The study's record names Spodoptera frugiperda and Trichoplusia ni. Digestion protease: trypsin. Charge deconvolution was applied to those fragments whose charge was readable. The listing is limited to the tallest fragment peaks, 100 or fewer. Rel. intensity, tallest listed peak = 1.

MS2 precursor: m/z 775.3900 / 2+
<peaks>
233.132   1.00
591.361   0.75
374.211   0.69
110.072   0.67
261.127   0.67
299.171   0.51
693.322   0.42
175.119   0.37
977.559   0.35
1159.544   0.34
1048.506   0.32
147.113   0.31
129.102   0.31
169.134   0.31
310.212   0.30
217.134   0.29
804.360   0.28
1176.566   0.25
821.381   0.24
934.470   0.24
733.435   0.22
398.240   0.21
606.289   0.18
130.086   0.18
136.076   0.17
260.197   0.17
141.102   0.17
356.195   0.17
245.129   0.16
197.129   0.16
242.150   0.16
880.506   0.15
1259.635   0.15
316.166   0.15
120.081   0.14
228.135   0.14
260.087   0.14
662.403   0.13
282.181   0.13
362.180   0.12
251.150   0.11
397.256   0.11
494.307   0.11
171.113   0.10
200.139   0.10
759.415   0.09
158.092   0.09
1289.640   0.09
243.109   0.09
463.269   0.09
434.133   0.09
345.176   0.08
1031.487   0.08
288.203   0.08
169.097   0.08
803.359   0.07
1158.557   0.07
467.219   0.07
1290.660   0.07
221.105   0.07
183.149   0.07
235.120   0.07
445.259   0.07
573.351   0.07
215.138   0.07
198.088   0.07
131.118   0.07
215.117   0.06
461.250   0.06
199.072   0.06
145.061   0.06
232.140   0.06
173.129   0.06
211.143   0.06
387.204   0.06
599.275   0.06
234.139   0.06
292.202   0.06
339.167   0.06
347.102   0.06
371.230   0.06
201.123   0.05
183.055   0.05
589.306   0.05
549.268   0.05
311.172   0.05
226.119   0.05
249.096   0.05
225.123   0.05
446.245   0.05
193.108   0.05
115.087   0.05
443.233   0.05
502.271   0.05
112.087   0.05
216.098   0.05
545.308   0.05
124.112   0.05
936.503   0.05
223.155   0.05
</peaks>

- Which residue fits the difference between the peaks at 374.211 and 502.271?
  With a residue mass of 128.059, glutamine (Q) matches the gap of 128.060.

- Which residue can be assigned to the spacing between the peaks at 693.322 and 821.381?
  A difference of 128.059 is observed; it matches glutamine (Q), residue mass 128.059.

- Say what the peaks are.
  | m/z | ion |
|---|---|
| 147.11 | y1 +K |
| 260.20 | y2 +I |
| 549.27 | y4 +C[Carbamidomethyl]E |
| 606.29 | y5 +G |
| 693.32 | y6 +S |
| 821.38 | y7 +Q |
| 934.47 | y8 +I |
| 1048.51 | y9 +N |
| 1176.57 | y10 +Q |
| 1289.64 | y11 +I |
| 261.13 | b2 +M[Oxidation]L |
| 374.21 | b3 +I |
| 502.27 | b4 +Q |
| 129.10 | y1-H2O |
| 130.09 | y1-NH3 |
| 371.23 | y3-H2O |
| 804.36 | y7-NH3 |
| 1031.49 | y9-NH3 |
| 1158.56 | y10-H2O |
| 1159.54 | y10-NH3 |
| 197.13 | b2-CH4SO |
| 310.21 | b3-CH4SO |
| 356.20 | b3-H2O |
| 233.13 | a2 |
| 347.10 | int GC[Carbamidomethyl]E |
| 434.13 | int SGC[Carbamidomethyl]E |

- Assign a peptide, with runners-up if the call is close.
  M[Oxidation]LIQNIQSGC[Carbamidomethyl]EIK
Estimated confidence: 99%